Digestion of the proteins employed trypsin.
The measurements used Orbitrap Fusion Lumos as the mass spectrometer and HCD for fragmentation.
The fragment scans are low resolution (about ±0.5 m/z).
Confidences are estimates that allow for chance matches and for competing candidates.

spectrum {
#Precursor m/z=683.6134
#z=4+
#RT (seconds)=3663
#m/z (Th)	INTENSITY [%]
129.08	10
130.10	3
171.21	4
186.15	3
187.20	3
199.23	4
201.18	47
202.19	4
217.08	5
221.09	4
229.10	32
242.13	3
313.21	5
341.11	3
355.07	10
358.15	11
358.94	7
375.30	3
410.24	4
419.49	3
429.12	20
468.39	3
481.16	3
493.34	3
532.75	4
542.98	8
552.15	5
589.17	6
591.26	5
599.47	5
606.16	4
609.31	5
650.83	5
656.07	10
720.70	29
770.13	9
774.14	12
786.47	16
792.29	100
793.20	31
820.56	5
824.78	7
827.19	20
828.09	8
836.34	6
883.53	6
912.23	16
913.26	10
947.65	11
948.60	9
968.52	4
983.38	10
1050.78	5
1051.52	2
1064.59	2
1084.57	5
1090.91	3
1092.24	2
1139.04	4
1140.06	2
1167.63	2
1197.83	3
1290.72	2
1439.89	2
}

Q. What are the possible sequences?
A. {"DLEPPSQAAGINVEIIHSEASANLKK": 0.99}

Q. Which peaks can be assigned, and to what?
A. y1-H2O (129.08); a2 (201.18); b2 (229.10); b3 (358.15); y10++ (542.98); b5 (552.15); y11++ (599.47); y12++ or y19+++ (656.07); y13++ (720.70); y14++ (770.13); y23-H2O+++ or y23-NH3+++ (786.47); y23+++ (792.29); y15++ (827.19); y16++ (883.53); y17++ (912.23); y9 or y18++ (947.65); y19++ (983.38); a11 (1051.52); y10 (1084.57); y21++ (1090.91); y22++ (1139.04); y11 (1197.83); y13 (1439.89)

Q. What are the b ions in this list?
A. b2, b3 and b5.

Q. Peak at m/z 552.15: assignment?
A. Identity of m/z 552.15: b5 - the first 5 residues (DLEPP), charge 1+.